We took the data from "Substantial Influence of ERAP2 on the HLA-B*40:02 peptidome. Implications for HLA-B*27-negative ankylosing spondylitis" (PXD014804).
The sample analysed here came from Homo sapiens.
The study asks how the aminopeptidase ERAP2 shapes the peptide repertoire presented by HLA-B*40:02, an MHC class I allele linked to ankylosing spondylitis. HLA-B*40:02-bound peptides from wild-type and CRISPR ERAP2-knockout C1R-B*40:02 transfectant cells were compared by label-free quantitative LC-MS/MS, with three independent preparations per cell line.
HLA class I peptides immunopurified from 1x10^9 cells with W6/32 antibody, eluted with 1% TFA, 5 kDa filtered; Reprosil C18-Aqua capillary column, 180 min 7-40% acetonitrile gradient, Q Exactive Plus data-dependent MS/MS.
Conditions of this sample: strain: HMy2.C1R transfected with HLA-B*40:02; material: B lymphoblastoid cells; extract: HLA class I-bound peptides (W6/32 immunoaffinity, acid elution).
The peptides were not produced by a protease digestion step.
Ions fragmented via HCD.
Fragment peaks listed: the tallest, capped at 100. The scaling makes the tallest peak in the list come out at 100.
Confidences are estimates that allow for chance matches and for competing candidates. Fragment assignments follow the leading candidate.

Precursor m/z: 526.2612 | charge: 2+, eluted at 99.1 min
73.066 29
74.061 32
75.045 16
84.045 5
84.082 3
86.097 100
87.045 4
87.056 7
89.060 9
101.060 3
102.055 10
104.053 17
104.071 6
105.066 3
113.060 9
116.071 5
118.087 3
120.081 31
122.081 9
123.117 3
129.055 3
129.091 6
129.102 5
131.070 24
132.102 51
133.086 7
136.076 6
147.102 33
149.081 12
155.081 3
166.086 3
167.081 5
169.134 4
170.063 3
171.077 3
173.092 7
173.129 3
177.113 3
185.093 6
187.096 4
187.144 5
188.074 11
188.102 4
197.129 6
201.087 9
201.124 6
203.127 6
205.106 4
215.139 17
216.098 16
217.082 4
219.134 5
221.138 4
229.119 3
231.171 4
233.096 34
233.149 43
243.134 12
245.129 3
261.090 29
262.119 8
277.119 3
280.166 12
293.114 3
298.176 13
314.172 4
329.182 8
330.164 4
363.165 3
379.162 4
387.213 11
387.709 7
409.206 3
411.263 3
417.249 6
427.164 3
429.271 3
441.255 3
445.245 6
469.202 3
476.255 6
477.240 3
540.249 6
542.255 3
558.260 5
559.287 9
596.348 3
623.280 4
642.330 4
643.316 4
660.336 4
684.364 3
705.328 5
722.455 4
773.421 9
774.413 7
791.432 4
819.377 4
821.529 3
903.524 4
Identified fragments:
imm T: 74.061
imm E-H2O: 84.045
imm L/I: 86.097
imm N: 87.056
imm E: 102.055
imm M: 104.053
imm F: 120.081
y1: 132.102
int PS-H2O: 167.081
int SI-CO: 173.129
int PS: 185.093
int NT-CO: 188.102
int SI: 201.124
y2-H2O: 215.139
int NT: 216.098
a2: 233.096
y2: 233.149
b2: 261.090
int FN: 262.119
int PSI-H2O: 280.166
int PSI: 298.176
y3-H2O: 329.182
y3-NH3: 330.164
int FNT: 363.165
b4-H2O: 427.164
int PSIF: 445.245
y4-H2O: 476.255
y4-NH3: 477.240
b5-H2O: 540.249
b5: 558.260
int PSIFN: 559.287
int PSIFNT: 660.336
b6: 705.328
y7-H2O: 773.421
y7: 791.432
b7: 819.377
Ranking:
1. MEPSIFNTL: 0.99
Mods: none | Elemental formula: C47H74N10O15S | Precursor error: +2.2 ppm | Matched intensity: 57% | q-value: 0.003 | Protein: Negative elongation factor C/D (NELFCD, Q8IXH7) | Location: 58-66 | Organism: Homo sapiens | Observed mass: 1050.508 Da | Residues whose order the peaks leave open: M1-E2, P3-I5